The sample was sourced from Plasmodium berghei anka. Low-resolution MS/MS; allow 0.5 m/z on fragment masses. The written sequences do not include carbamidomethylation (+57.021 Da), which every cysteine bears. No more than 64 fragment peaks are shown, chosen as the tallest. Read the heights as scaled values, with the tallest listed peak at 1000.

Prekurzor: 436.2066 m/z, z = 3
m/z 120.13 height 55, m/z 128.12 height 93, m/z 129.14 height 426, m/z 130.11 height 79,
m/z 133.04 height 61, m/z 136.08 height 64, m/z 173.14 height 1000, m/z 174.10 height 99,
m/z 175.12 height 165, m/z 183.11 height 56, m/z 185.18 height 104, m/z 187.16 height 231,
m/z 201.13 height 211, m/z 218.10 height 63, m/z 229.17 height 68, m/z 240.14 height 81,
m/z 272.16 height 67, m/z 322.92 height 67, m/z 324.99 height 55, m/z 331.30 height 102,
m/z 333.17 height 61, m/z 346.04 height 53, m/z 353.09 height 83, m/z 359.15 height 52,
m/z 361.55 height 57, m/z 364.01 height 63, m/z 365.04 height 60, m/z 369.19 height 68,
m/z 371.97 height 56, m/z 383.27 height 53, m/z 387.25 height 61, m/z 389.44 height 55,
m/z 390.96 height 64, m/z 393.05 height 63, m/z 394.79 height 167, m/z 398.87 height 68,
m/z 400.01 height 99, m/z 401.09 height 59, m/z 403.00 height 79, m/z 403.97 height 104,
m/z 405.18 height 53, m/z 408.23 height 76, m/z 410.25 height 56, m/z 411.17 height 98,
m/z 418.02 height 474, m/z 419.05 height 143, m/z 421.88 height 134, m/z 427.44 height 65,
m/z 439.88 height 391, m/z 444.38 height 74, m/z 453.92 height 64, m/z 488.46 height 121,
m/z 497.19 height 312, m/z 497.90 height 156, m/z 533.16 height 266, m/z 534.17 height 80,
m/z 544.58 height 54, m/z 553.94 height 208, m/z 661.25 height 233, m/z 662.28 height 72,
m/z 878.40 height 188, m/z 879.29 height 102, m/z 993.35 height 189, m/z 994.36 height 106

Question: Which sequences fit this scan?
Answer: TVIDGCKDNER
Reliability: confident
Runners-up: n/a

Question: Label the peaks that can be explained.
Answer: 173.14 -> a2, 175.12 -> y1, 183.11 -> b2-H2O, 201.13 -> b2, 331.30 -> y5++, 411.17 -> y6++ or b4-H2O, 418.02 -> y3, 419.05 -> y3 13C, 439.88 -> y7++, 497.19 -> y8++, 533.16 -> y4, 534.17 -> y4 13C, 553.94 -> y9++, 661.25 -> y5, 662.28 -> y5 13C, 878.40 -> y7, 879.29 -> y7 13C, 993.35 -> y8, 994.36 -> y8 13C